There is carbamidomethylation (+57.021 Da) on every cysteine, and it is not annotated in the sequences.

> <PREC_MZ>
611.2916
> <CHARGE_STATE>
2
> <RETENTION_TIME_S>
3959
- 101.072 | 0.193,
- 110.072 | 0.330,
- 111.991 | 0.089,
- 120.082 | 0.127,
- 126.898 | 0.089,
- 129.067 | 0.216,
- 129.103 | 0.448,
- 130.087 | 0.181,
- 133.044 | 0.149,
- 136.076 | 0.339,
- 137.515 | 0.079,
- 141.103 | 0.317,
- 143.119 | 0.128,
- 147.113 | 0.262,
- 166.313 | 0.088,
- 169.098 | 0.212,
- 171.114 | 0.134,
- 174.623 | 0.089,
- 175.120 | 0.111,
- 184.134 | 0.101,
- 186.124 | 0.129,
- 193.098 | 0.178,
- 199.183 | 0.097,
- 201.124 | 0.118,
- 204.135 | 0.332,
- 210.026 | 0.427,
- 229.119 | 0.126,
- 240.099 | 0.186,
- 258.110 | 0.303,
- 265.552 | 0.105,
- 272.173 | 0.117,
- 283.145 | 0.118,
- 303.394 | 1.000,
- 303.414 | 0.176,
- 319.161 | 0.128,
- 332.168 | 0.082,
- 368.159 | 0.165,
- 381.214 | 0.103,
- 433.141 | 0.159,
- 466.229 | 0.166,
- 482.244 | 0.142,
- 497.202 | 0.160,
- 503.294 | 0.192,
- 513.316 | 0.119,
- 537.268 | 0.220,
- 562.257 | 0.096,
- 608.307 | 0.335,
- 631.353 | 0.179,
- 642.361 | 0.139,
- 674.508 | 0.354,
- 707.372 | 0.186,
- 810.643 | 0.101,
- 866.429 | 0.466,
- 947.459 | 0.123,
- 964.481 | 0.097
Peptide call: EQQEVAAFDGK
Confidence: secure
Chemical formula: C52H80N14O20
Error: +1.1 ppm
Matched intensity: 35%
Cleavages seen: 8 of 10
Assignments:
129.103,y1-H2O
608.307,y6
204.135,y2
258.110,b2
147.113,y1
537.268,y5
101.072,imm Q
240.099,b2-H2O
707.372,y7
130.087,y1-NH3
466.229,y4
368.159,b3-H2O
497.202,b4-H2O
186.124,y2-H2O
319.161,y3
120.082,imm F
947.459,y9-NH3
964.481,y9

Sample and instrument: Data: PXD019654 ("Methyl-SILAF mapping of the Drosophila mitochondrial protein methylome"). The sample material stems from Drosophila melanogaster. The proteins had been digested by trypsin. How were the ions fragmented? By HCD.